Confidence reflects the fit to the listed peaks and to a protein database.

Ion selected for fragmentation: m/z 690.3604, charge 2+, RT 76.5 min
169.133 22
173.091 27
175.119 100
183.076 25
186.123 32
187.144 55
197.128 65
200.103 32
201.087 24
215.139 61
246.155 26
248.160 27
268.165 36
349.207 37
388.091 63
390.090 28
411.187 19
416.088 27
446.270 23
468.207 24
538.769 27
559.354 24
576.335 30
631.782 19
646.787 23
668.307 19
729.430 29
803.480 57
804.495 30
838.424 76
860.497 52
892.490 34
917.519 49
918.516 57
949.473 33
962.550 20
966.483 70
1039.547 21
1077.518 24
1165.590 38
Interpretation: LTAQQFDNLTTK [very high, 99%]
Mods: none
Share of listed intensity explained: 39%
Protein: Enoyl-CoA hydratase/isomerase/3-hydroxyacyl-CoA dehydrogenase (SPO0772, Q5LVD0)
Protein's organism: Ruegeria pomeroyi
Observed mass: 1378.706 Da
Residues the ladder does not order: L1-T2, A3-Q4, F6-D7, N8-L9, T11-K12
Peak labels:
| m/z | ion |
|---|---|
| 248.160 | y2 |
| 349.207 | y3 |
| 576.335 | y5 |
| 838.424 | y7 |
| 966.483 | y8 |
| 1165.590 | y10 |
| 215.139 | b2 |
| 949.473 | y8-17 |
| 1077.518 | y9-17 |
| 538.769 | y9-18^2+ |
| 197.128 | b2-18 |
| 268.165 | b3-18 |
| 187.144 | a2 |

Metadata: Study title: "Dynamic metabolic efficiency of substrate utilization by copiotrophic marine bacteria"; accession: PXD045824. Species listed for the study: Alteromonas macleodii and Ruegeria pomeroyi DSS-3. Conditions of this sample: strain: DSS-3; material: cells; medium: acetate. Peptides were produced with trypsin as the protease. Instrument = Orbitrap Fusion.